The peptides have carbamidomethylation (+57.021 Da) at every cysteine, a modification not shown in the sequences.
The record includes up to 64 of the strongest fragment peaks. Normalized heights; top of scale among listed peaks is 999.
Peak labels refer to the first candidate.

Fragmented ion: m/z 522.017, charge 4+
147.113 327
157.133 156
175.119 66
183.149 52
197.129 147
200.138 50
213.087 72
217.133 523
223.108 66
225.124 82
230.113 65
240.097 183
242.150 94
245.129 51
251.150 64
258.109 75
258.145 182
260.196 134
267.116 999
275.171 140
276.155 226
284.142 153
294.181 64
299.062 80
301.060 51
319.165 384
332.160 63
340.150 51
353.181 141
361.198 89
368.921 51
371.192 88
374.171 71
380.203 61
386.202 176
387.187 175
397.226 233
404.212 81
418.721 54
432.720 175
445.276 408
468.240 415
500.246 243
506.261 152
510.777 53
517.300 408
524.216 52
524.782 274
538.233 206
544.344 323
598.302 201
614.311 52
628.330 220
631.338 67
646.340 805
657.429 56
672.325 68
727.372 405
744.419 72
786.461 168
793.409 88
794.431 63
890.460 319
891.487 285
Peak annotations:
147.113 y1
217.133 PF-28 internal
230.113 QE-28 internal
240.097 QE-18 internal
242.150 LQ internal
245.129 PF internal
258.109 QE internal
258.145 y2-18
276.155 y2
353.181 ELQ-18 internal
371.192 ELQ internal
374.171 PFE internal
386.202 y3-18
387.187 y3-17
404.212 y3
432.720 b7(2+)
468.240 b8(2+)
500.246 b4
517.300 y4
524.782 b9(2+)
598.302 b10(2+)
628.330 y5-18
646.340 y5
727.372 b6
793.409 y6
890.460 y7
Peptide matches:
* DRVEVQHALM(+15.99)PFELQEK	high, 99%
Calculated monoisotopic mass: 2084.0361 Da
Bond coverage: 12 of 16
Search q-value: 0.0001
Observed mass: 2084.039 Da
Order not shown by the fragments: D1-E4, V5-Q6

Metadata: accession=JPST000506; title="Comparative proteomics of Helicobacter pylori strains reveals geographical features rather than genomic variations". The study profiles the whole proteomes of 7 Helicobacter pylori strains by LC-MS/MS. It searches the data against a non-redundant tryptic peptide database built from 52 sequenced H. pylori genomes, so that strains without a sequenced genome can also be analysed. Strains are clustered by proteome profile and compared with genome-based clustering, and phosphorylation sites are identified. Sample conditions: organism: Helicobacter pylori. Proteins were subjected to digestion with trypsin.